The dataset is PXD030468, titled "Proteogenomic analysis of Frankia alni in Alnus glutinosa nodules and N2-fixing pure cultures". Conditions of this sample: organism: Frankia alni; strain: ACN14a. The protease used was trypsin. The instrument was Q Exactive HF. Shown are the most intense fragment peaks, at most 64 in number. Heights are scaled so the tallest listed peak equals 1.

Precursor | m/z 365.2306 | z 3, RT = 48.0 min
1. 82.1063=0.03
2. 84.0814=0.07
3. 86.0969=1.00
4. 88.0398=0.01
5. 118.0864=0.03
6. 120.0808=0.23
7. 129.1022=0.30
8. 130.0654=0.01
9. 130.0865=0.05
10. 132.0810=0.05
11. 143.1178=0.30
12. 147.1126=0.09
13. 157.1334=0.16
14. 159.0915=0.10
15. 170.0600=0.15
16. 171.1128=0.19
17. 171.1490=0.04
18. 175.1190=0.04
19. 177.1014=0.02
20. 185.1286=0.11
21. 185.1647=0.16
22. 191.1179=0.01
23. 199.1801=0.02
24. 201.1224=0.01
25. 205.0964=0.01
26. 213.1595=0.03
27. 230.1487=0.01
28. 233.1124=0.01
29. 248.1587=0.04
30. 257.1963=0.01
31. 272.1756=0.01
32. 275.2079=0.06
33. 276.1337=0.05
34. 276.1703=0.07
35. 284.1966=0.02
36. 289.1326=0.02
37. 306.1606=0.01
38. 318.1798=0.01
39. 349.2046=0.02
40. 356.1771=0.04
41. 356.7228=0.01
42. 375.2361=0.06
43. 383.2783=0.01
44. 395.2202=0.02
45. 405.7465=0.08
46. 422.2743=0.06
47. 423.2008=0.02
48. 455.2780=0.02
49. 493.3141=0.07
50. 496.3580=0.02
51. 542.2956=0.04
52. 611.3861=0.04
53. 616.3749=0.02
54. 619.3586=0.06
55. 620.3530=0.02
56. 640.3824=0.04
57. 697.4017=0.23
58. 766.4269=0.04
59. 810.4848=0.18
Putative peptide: IAVLGFAFKK
How sure: moderate, 70%
Other candidates: VAILGFAFKK (very low, 30%)
The evidence is split between these peptides.
Peaks accounted for, taking the likeliest candidate: 84.0814 = imm. K-NH3, 86.0969 = imm. L/I, 120.0808 = imm. F, 129.1022 = y1-H2O, 130.0865 = y1-NH3, 143.1178 = int(AV-CO), 147.1126 = y1, 157.1334 = a2, 171.1128 = int(AV), 177.1014 = int(GF-CO), 185.1286 = b2, 185.1647 = int(VL-CO), 205.0964 = int(GF), 213.1595 = int(VL), 257.1963 = y2-H2O, 275.2079 = y2, 276.1337 = int(GFA), 276.1703 = int(FK), 284.1966 = b3, 318.1798 = int(LGF), 349.2046 = y6(2+), 405.7465 = y7(2+), 422.2743 = y3, 423.2008 = int(GFAF), 455.2780 = y8(2+), 493.3141 = y4, 640.3824 = y5, 697.4017 = y6, 810.4848 = y7